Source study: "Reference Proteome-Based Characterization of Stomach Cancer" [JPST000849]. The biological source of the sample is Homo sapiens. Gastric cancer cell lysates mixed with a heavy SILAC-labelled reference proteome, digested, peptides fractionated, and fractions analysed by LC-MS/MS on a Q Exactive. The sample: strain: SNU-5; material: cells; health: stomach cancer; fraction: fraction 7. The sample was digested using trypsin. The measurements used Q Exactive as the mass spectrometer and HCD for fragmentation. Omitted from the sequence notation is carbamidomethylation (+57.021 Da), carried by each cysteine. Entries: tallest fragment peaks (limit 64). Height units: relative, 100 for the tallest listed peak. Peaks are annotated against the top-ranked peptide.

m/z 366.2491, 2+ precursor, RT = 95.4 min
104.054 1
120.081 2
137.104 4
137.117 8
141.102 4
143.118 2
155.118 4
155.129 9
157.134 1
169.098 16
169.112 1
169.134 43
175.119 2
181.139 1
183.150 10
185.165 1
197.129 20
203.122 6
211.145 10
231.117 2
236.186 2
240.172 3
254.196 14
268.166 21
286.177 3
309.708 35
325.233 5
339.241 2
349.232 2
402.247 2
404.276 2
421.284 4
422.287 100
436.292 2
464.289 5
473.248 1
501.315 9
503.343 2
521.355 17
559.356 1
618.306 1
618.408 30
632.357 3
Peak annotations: y1 +K[+8.0142] (155.129) | y2 +V (254.196) | y3 +A (325.233) | y4 +P (422.287) | y5 +V (521.355) | y6 +P (618.408) | y6^2+ (309.708) | b2 +LP (211.145) | y1-H2O (137.117) | y2-H2O (236.186) | y4-H2O (404.276) | b6-H2O (559.356) | a2 (183.150) | int PA-CO (141.102) | int PA (169.098) | int PV-CO (169.134) | int PV (197.129) | int VPA (268.166) | int PVPAV (464.289)
Candidate: LPVPAVK[+8.0142]
Probability: 99%
Mods: a heavy SILAC label on K7
Precursor error: +0.5 ppm
Matched intensity: 85%
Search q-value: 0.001
Protein match: Carnitine O-palmitoyltransferase 1, liver isoform (CPT1A, P50416)
Position in protein: 174-180
Taxon: Homo sapiens
Precursor neutral mass: 730.484 Da